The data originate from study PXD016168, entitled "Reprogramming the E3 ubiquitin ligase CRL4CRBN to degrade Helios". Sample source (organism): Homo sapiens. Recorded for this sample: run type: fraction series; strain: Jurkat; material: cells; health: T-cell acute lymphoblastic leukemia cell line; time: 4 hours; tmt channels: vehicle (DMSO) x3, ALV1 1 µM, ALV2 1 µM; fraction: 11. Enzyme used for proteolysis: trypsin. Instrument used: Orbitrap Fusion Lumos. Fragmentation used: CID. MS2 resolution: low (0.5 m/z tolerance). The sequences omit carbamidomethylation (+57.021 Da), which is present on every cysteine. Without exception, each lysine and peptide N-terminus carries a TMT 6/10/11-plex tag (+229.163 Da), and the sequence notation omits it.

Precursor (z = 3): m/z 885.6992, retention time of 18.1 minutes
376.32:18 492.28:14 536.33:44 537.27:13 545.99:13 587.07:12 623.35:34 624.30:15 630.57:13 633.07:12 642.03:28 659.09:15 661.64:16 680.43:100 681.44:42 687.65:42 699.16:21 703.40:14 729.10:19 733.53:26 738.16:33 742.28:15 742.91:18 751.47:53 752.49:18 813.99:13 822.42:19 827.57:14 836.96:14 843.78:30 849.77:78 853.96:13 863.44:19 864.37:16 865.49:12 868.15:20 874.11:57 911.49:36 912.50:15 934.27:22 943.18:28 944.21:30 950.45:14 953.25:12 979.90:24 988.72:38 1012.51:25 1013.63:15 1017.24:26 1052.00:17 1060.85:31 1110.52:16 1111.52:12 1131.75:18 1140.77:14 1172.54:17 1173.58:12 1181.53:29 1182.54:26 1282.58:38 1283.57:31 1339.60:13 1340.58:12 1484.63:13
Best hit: M[Oxidation]DPNCSCATGGSCTCAGSCK
Est. probability: 0.99
Modifications: oxidation on M1
Monoisotopic mass: 2654.0727 Da
Error: +1.1 ppm
Explained intensity: 64%
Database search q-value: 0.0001
Protein match: Metallothionein-1E (MT1E, P04732)
Taxon: Homo sapiens
Precursor neutral mass: 2654.076 Da
Assignments: [(680.43, "y4+"), (751.47, "y5+"), (536.33, "y2+"), (681.44, "y4+ M+1"), (687.65, "y11++"), (1282.58, "b9+"), (988.72, "b16++"), (911.49, "y6+"), (623.35, "y3+"), (738.16, "y12++"), (1060.85, "b18++"), (1283.57, "b9+ M+1"), (1181.53, "b8+"), (1182.54, "b8+ M+1"), (1017.24, "b17++"), (733.53, "b12-H2O++ or y5-H2O+"), (1012.51, "y7+"), (699.16, "b11++"), (822.42, "b13++"), (863.44, "b5+"), (376.32, "y1+"), (752.49, "y5+ M+1"), (1172.54, "y8+"), (1110.52, "b7+"), (742.28, "b12++"), (912.50, "y6+ M+1"), (1013.63, "y7+ M+1"), (659.09, "y10++"), (624.30, "y3+ M+1"), (492.28, "b2+"), (950.45, "b6+"), (703.40, "b4+"), (1339.60, "b10+"), (630.57, "y9++"), (537.27, "y2+ M+1"), (1173.58, "y8+ M+1"), (1111.52, "b7+ M+1"), (1340.58, "b10+ M+1"), (953.25, "b15++")]